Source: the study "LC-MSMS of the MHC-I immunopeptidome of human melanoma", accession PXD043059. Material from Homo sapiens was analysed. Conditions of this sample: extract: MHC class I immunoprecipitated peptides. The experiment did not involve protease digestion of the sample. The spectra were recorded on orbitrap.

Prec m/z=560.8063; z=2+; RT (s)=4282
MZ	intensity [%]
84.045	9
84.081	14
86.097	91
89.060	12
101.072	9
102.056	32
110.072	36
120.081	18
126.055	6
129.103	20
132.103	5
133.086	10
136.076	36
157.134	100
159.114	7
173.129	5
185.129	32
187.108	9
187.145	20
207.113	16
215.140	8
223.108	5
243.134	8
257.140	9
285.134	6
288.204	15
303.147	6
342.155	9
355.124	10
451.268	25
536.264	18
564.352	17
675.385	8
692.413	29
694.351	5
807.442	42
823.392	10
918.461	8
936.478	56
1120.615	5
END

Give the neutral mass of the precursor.
Subtract 1.00728 from the m/z and multiply the result by 2: 1119.598 Da.

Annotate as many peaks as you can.
132.103: y1 +I | 288.204: y2 +R | 451.268: y3 +Y | 564.352: y4 +I | 692.413: y5 +Q | 807.442: y6 +D | 936.478: y7 +E | 185.129: b2 +AL | 675.385: y5-NH3 | 157.134: a2 | 215.140: LE-CO internal | 243.134: LE internal | 84.045: imm E-H2O | 86.097: imm L/I | 101.072: imm Q | 102.056: imm E | 136.076: imm Y

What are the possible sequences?
ALEDQIYRI (confidence 99%)

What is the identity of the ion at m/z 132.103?
m/z 132.103 = y1; the last residue (I), charge 1+.

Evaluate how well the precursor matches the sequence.
We calculate m/z 560.8035, so the error is +5.0 ppm.

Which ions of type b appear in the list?
b2.